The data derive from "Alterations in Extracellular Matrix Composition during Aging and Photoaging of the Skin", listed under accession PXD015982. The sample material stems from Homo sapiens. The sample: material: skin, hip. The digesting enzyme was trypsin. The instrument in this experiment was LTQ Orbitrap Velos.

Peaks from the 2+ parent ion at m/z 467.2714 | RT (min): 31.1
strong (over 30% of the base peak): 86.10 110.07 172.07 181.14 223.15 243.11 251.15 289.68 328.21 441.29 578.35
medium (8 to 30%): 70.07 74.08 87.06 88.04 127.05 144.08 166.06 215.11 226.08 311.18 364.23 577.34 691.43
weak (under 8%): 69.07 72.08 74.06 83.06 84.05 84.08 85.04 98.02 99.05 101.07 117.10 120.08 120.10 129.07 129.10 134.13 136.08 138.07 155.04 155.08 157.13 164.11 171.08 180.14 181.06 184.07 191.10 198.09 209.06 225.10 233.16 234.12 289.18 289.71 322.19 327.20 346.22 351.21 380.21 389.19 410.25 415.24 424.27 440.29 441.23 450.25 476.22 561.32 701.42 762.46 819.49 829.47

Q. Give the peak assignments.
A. 181.14: y1 +R(+6), 328.21: y2 +F, 441.29: y3 +I, 578.35: y4 +H, 289.68: y4++, 691.43: y5 +I, 346.22: y5++, 762.46: y6 +A, 819.49: y7 +G, 410.25: y7++, 172.07: b2 +NG, 243.11: b3 +A, 164.11: y1-NH3, 311.18: y2-NH3, 424.27: y3-NH3, 561.32: y4-NH3, 155.04: b2-NH3, 225.10: b3-H2O, 226.08: b3-NH3, 476.22: b5-NH3, 87.06: a1, 144.08: a2, 215.11: a3, 101.07: internal GA-CO, 129.07: internal GA, 223.15: internal IH-CO, 251.15: internal IH, 322.19: internal AIH, 364.23: internal IHI, 86.10: Imm-L/I, 110.07: Imm-H, 120.08: Imm-F

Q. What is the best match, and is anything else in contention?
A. NGAIHIFR(+6), 99%